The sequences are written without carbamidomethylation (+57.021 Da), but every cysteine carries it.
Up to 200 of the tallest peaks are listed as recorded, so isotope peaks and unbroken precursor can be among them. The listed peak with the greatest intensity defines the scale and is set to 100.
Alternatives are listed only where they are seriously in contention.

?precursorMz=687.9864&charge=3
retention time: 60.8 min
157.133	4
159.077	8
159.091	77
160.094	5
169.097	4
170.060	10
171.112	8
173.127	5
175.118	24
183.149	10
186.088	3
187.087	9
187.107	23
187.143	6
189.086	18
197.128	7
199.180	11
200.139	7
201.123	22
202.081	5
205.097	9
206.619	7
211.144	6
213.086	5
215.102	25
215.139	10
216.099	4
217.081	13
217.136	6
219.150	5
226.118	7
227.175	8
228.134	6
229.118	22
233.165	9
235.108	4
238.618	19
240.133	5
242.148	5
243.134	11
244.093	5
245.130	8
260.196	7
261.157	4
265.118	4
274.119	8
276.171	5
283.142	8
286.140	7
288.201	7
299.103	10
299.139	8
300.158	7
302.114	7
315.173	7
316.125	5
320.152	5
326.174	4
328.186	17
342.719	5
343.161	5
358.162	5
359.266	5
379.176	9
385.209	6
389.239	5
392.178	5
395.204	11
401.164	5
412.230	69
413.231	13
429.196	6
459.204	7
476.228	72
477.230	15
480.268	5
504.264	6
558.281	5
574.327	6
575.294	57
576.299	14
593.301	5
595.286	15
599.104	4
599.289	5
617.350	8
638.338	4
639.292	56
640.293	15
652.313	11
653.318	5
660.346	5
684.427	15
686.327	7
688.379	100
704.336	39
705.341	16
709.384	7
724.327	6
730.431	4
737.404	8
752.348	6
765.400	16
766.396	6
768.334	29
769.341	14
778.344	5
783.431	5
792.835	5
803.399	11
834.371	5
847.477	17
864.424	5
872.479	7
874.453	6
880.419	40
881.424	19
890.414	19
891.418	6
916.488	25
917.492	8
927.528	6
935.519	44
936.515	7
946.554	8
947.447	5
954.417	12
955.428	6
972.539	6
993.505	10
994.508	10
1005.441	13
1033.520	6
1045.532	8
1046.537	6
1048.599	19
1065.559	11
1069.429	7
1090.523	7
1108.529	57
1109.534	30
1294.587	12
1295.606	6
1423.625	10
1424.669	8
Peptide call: KFGFDGLDLDWEYPGM[+15.9949]R (very high)
Mods: oxidation on M16
Chemical formula: C95H132N22O28S
Matched intensity: 48%
Backbone bonds with an ion: 13 of 16
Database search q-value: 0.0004
Measured neutral mass: 2060.937 Da
Order not shown by the fragments: K1-F2, G3-F4, G15-M16
Annotated peaks: 175.118 y1 | 379.176 y3 | 476.228 y4 | 238.618 y4²⁺ | 639.292 y5 | 320.152 y5²⁺ | 768.334 y6 | 954.417 y7 | 1069.429 y8 | 276.171 b2 | 480.268 b4 | 595.286 b5 | 652.313 b6 | 765.400 b7 | 880.419 b8 | 993.505 b9 | 1108.529 b10 | 412.230 y4-CH4SO | 459.204 y4-NH3 | 206.619 y4-CH4SO²⁺ | 575.294 y5-CH4SO | 704.336 y6-CH4SO | 890.414 y7-CH4SO | 1005.441 y8-CH4SO | 1090.523 b10-H2O | 286.140 internal DGL | 401.164 internal DGLD | 159.091 immonium W | 160.094 immonium W iso1 | 413.231 y4-CH4SO iso1 | 477.230 y4 iso1 | 576.299 y5-CH4SO iso1 | 640.293 y5 iso1 | 653.318 b6 iso1 | 705.341 y6-CH4SO iso1 | 766.396 b7 iso1 | 769.341 y6 iso1 | 881.424 b8 iso1 | 891.418 y7-CH4SO iso1 | 955.428 y7 iso1 | 994.508 b9 iso1 | 1109.534 b10 iso1

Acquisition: Conditions of this sample: organism: Dichocoenia stokesii; material: coral nubbin (tissue with skeleton). Digested with trypsin. These spectra were measured on Orbitrap Fusion Lumos.